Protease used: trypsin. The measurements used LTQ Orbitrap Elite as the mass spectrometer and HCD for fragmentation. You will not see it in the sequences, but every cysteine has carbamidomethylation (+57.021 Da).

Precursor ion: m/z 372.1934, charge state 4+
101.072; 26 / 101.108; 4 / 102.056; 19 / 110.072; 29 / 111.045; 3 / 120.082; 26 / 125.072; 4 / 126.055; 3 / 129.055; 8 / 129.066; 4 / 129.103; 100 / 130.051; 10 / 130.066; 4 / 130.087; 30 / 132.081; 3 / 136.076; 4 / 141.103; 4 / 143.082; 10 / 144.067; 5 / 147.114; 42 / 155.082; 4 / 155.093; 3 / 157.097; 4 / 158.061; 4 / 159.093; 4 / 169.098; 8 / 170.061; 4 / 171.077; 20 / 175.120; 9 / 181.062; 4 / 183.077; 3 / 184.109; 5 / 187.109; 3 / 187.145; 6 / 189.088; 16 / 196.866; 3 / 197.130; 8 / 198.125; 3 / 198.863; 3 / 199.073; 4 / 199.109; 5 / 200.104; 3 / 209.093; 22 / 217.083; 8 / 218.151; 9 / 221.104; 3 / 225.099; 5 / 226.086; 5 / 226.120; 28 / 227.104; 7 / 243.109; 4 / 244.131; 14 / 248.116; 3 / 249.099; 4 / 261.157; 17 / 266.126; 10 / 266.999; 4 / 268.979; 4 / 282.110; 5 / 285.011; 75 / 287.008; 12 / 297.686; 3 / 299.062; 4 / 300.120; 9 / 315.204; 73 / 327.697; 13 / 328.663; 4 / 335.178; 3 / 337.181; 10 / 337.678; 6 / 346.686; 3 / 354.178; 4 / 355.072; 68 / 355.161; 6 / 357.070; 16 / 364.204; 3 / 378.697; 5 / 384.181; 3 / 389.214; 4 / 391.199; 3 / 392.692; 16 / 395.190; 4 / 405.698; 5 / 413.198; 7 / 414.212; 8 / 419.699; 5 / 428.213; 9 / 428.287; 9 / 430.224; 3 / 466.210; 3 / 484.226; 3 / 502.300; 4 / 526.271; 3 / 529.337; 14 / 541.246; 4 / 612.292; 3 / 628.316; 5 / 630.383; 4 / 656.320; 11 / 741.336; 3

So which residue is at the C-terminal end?
Residue: lysine (K).

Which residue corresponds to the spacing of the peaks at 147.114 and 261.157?
The distance between the peaks is 114.043, which fits the residue mass of asparagine (N), 114.043.

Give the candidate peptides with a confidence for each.
* DKFQHQAELQNK 0.99

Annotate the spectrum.
ion	m/z
Imm-Q	101.072
Imm-K	101.108
Imm-E	102.056
Imm-H	110.072
Imm-F	120.082
y1-18	129.103
y1-17	130.087
y1	147.114
b2-18	226.120
b2-17	227.104
b2	244.131
y2	261.157
b5^2	328.663
b6-17^2	384.181
y3	389.214
b3	391.199
b6^2	392.692
int. FQH	413.198
b7-17^2	419.699
b7^2	428.213
int. HQAE	466.210
b8-17^2	484.226
y4	502.300
b5	656.320

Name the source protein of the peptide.
ATP synthase assembly factor FMC1, mitochondrial (CAALFM_C109620CA, Q5APE0), residues 74 to 85.

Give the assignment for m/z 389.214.
Identity of m/z 389.214: y3 - the last 3 residues (QNK), charge 1+.

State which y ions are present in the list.
y1, y2, y3 and y4.

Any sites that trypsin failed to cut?
No cut occurred after K2, so the count is 1.